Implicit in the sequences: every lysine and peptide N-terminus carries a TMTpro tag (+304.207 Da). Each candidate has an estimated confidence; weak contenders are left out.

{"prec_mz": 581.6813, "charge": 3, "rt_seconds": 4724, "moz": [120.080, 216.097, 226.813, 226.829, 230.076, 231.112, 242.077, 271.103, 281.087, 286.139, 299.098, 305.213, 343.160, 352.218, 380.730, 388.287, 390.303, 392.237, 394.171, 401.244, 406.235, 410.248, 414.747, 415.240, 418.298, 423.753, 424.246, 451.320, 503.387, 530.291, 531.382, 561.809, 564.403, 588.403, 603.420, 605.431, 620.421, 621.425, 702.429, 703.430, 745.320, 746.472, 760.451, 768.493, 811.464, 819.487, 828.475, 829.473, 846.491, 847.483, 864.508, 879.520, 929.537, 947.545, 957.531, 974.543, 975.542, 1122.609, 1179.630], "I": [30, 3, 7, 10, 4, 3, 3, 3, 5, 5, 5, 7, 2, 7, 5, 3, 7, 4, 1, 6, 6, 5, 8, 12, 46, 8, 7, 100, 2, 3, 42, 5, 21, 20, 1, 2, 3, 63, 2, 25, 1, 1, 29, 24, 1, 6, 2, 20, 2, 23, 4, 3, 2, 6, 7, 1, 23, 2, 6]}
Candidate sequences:
#1 LLGDGSQFGIK (99%)
PTMs: only the fixed ones
Monoisotopic mass: 1742.0224 Da
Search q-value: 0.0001
Organism: Bdellovibrio bacteriovorus
Observed mass: 1742.022 Da
Annotation: 451.320 y1+ | 564.403 y2+ | 621.425 y3+ | 768.493 y4+ | 418.298 b1+ | 531.382 b2+ | 588.403 b3+ | 703.430 b4+ | 760.451 b5+ | 847.483 b6+ | 975.542 b7+ | 1122.609 b8+ | 1179.630 b9+ | 879.520 y5-NH3+ | 829.473 b6-H2O+ | 957.531 b7-H2O+ | 390.303 a1+ | 503.387 a2+ | 819.487 a6+ | 947.545 a7+ | 216.097 internal-SQ | 230.076 internal-GDG | 286.139 internal-LGD | 343.160 internal-LGDG | 120.080 immonium F | 305.213 intact tag

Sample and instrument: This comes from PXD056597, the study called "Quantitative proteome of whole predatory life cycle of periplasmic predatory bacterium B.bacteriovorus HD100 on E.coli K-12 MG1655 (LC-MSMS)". Species: Bdellovibrio bacteriovorus HD100. Recorded for this sample: strain: HD100 and K-12 MG1655; material: cell pellet; genotype: wild type; medium: Ca/HEPES buffer. Digestion was done with trypsin. Instrument = Orbitrap Fusion Lumos.